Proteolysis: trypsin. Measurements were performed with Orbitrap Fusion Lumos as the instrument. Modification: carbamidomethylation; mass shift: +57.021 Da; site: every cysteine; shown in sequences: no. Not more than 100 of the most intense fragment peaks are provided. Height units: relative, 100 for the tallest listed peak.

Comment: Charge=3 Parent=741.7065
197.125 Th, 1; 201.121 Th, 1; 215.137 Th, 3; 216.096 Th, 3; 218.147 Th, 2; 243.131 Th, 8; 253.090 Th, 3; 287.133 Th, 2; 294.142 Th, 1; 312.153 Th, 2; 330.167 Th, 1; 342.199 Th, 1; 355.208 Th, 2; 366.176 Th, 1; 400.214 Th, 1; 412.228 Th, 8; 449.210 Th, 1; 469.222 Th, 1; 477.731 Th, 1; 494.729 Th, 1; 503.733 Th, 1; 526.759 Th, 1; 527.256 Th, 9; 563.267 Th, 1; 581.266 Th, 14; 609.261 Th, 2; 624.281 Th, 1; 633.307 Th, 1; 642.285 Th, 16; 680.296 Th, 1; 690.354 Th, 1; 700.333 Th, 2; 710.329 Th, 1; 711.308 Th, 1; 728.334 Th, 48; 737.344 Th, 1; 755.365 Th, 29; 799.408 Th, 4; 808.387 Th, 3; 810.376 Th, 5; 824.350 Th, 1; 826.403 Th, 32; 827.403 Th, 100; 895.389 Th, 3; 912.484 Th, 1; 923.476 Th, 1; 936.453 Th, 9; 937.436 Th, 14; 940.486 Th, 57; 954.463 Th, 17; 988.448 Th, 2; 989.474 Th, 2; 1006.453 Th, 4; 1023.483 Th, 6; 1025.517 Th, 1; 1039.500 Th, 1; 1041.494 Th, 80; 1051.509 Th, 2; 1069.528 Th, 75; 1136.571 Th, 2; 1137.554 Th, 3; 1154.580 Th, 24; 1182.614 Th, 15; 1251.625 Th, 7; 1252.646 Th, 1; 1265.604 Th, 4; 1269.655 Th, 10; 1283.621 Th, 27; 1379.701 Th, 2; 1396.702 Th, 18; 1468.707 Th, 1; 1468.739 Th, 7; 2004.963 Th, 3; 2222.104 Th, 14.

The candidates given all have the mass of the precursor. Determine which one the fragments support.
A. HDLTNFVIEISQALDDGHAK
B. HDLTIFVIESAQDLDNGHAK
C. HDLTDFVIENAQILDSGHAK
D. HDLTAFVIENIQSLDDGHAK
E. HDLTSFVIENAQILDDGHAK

Answer: A, HDLTNFVIEISQALDDGHAK.

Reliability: 0.99
Explained peaks: b7 at 827.403; y10 at 1041.494; b9 at 1069.528; b8 at 940.486; b6 at 728.334; y8 at 826.403; y7 at 755.365; y12 at 1283.621; y11 at 1154.580; y13 at 1396.702; y9 at 954.463; y6 at 642.285; b10 at 1182.614; b5 at 581.266; y9-17 at 937.436; b11 at 1269.655; y5 at 527.256; y9-18 at 936.453; y4 at 412.228; int(IE) at 243.131; b11-18 at 1251.625; b13 at 1468.739; y10-18 at 1023.483; b7-17 at 810.376; y12-18 at 1265.604; a7 at 799.408; y11-17 at 1137.554; b2 at 253.090; int(TN) at 216.096; y8-18 at 808.387; int(LT) at 215.137; int(DLT-18) at 312.153; b9-18 at 1051.509; y3 at 355.208; y2 at 218.147; int(SQA) at 287.133; y11-18 at 1136.571; b12-18 at 1379.701; int(VIE) at 342.199; b6-17 at 711.308; b6-18 at 710.329; y9-17^2 at 469.222; y12-18^2 at 633.307; b12-18^2 at 690.354; int(DLT) at 330.167; y9^2 at 477.731; y2-17 at 201.121; b9-17^2 at 526.759; b3 at 366.176; b4-18 at 449.210